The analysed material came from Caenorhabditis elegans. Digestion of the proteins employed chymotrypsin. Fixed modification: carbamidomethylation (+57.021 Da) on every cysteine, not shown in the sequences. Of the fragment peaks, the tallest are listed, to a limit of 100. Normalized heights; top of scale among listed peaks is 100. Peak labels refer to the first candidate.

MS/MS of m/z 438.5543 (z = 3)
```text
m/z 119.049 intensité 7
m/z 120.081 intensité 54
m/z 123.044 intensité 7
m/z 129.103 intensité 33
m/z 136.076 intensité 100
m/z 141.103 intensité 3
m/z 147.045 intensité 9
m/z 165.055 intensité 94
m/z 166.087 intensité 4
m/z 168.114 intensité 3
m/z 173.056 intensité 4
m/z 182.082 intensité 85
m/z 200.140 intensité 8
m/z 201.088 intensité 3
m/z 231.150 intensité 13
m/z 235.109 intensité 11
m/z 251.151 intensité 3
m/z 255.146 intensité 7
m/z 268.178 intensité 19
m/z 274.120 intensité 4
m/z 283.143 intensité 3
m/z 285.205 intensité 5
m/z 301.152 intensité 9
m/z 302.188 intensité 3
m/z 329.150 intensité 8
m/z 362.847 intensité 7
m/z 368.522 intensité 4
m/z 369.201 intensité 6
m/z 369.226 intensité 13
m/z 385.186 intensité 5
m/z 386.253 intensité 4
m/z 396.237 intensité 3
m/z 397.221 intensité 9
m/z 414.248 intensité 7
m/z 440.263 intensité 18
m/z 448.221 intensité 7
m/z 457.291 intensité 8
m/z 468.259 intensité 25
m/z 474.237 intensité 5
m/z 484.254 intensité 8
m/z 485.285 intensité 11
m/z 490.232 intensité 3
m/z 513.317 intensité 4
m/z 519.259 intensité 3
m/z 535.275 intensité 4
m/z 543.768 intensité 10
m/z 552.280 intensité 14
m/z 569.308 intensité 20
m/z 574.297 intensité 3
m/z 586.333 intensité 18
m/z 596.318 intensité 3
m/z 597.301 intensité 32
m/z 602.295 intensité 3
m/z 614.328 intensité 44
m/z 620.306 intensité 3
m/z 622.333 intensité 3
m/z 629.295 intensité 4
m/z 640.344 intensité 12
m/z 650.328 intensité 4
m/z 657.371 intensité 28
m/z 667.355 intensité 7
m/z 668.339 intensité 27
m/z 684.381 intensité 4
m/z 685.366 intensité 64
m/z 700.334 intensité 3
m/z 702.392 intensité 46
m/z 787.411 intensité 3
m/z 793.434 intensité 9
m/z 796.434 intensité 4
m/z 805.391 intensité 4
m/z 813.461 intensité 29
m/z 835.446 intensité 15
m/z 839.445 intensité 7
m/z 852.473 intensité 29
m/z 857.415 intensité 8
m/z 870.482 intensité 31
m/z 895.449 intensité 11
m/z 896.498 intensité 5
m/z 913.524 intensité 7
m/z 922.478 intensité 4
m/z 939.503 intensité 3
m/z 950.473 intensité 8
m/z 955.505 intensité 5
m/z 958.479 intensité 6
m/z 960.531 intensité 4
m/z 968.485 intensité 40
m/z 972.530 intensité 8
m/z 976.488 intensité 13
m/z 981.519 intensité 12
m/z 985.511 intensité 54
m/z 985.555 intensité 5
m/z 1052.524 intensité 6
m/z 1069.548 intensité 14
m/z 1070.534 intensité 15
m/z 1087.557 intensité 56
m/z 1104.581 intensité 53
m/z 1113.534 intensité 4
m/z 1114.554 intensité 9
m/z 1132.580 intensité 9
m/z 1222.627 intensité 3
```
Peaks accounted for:
- 182.082: y1
- 329.150: y2
- 629.295: y5
- 700.334: y6
- 285.205: b2
- 414.248: b3
- 485.285: b4
- 614.328: b5
- 685.366: b6
- 813.461: b7
- 870.482: b8
- 985.511: b9
- 1132.580: b10
- 268.178: b2-NH3
- 396.237: b3-H2O
- 397.221: b3-NH3
- 468.259: b4-NH3
- 596.318: b5-H2O
- 597.301: b5-NH3
- 667.355: b6-H2O
- 668.339: b6-NH3
- 796.434: b7-NH3
- 852.473: b8-H2O
- 968.485: b9-NH3
- 484.254: b9-H2O++
- 386.253: a3
- 457.291: a4
- 586.333: a5
- 657.371: a6
- 1104.581: a10
- 173.056: internal GD
- 200.140: internal AK
- 201.088: internal EA
- 301.152: internal KGD
- 448.221: internal KGDF
- 120.081: imm F
- 136.076: imm Y
Leading candidate: KREAEAKGDFY
Est. probability: 99%
Theoretical neutral mass: 1312.6412 Da
Error: -0.1 ppm
Bonds covered: 9 of 10
Neutral mass: 1312.641 Da
Order not shown by the fragments: K1-R2